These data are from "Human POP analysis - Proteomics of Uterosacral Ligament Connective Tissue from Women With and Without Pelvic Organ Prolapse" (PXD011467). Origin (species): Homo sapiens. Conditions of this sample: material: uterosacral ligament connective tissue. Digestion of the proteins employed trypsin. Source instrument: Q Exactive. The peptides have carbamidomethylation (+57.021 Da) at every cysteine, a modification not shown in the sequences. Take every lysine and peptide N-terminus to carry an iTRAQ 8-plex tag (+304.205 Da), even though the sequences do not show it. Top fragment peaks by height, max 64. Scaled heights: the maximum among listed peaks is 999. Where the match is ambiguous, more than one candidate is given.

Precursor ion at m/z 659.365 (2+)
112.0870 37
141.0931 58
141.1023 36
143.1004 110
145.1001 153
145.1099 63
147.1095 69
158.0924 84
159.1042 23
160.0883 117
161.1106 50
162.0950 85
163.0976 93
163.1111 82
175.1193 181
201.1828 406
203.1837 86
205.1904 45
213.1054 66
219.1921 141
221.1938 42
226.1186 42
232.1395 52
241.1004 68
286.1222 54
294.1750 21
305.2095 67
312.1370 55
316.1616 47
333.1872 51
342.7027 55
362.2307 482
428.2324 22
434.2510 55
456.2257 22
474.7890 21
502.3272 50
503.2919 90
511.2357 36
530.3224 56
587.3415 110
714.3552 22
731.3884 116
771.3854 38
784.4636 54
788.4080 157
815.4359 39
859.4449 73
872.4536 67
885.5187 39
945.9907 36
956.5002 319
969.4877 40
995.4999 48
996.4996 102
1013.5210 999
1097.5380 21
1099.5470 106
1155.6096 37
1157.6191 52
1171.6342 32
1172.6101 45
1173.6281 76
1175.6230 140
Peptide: GPAGPMGLTGR
Probability correct: 99%
Other candidates: none close
Modified residues: only the fixed ones | Elemental formula: C49[13C]7H96N17[15N]O16S | Monoisotopic mass: 1316.7178 Da | Intensity explained: 37% | Bond coverage: 9 of 10 | Observed mass: 1316.715 Da | Order not fixed by the main ion series: P5-M6
Fragment annotation: 175.1193 [y1], 232.1395 [y2], 333.1872 [y3], 503.2919 [y5], 731.3884 [y7], 788.4080 [y8], 859.4449 [y9], 956.5002 [y10], 362.2307 [b1], 530.3224 [b3], 587.3415 [b4], 815.4359 [b6], 872.4536 [b7], 158.0924 [y1-NH3], 316.1616 [y3-NH3], 714.3552 [y7-NH3], 771.3854 [y8-NH3], 502.3272 [a3], 226.1186 [int. PAG], 286.1222 [int. GPM], 511.2357 [int. PAGPMG], 112.0870 [immonium R-NH3], 305.2095 [whole tag]